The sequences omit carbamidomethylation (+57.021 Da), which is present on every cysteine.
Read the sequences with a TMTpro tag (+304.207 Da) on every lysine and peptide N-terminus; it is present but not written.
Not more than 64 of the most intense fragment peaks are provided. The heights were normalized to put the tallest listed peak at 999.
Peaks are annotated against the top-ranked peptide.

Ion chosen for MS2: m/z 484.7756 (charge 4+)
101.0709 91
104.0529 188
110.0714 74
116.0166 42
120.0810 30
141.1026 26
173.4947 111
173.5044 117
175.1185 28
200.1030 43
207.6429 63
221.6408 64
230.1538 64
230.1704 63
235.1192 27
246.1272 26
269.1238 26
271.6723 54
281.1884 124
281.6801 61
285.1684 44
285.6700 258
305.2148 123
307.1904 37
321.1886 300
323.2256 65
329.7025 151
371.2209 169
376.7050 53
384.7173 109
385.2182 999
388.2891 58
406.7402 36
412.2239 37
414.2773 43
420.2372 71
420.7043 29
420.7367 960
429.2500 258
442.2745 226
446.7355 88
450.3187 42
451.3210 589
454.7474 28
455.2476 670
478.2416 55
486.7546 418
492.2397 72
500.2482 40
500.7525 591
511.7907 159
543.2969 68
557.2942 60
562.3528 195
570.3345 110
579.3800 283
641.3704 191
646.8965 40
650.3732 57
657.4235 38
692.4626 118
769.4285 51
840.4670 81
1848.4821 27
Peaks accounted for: 451.32 y1, 579.38 y2, 692.46 y3, 442.27 b1, 221.64 b1++, 570.33 b2, 285.67 b2++, 641.37 b3, 321.19 b3++, 769.43 b4, 385.22 b4++, 840.47 b5, 420.74 b5++, 500.75 b6++, 557.29 b7++, 562.35 y2-NH3, 281.68 y2-NH3++, 376.71 b4-NH3++, 412.22 b5-NH3++, 492.24 b6-NH3++, 414.28 a1, 200.10 int. QA, 101.07 imm. Q, 104.05 imm. M, 110.07 imm. H, 305.21 whole tag
Peptide: HQAQACLMLQK
ID confidence: 0.99
Elemental formula: C71[13C]14H144N20[15N]4O22S2
Precursor error: +2.8 ppm
Intensity explained: 62%
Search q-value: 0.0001
Source protein: Myb-binding protein 1A (Mybbp1a, Q7TPV4)
Observed mass: 1935.073 Da

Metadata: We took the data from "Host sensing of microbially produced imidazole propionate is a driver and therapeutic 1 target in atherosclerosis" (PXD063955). Species of origin: Mus musculus. The proteins were cleaved with trypsin. Fragmentation by HCD; spectra measured on Orbitrap Fusion.